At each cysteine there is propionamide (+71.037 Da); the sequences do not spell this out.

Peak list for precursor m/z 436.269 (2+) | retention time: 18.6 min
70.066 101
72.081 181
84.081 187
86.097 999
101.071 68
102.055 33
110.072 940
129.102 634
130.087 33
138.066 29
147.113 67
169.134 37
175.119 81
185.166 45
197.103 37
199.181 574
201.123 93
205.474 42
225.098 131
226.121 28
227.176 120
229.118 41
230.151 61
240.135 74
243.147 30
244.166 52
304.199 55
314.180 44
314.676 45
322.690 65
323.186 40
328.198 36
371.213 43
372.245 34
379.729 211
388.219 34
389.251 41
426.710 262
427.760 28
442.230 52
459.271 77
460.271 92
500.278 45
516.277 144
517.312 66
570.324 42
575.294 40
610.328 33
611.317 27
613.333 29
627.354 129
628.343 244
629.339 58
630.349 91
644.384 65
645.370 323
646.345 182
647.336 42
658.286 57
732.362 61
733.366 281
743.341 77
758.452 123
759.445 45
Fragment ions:
84.081,imm K-NH3
86.097,imm L/I
101.071,imm Q
129.102,y1-H2O
130.087,y1-NH3
147.113,y1
199.181,a2
227.176,b2
314.676,y5-NH3++
323.186,y5++
371.213,y6-NH3++
379.729,y6++
389.251,y3
427.760,p-NH3++
500.278,y4-NH3
517.312,y4
628.343,y5-NH3
645.370,y5
758.452,y6
Best candidate: IIQQNKK, probability 65% / LLQQNKK, probability 25%
Neutral mass: 870.523 Da

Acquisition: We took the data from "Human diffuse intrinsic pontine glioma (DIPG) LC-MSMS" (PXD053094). Biological source: Homo sapiens. The sample: material: anti-Flag immunoprecipitate from whole-cell lysate; extract: Flag affinity pull-down, SDS-PAGE gel bands. Proteins were subjected to digestion with trypsin. Setup: Q Exactive HF, HCD.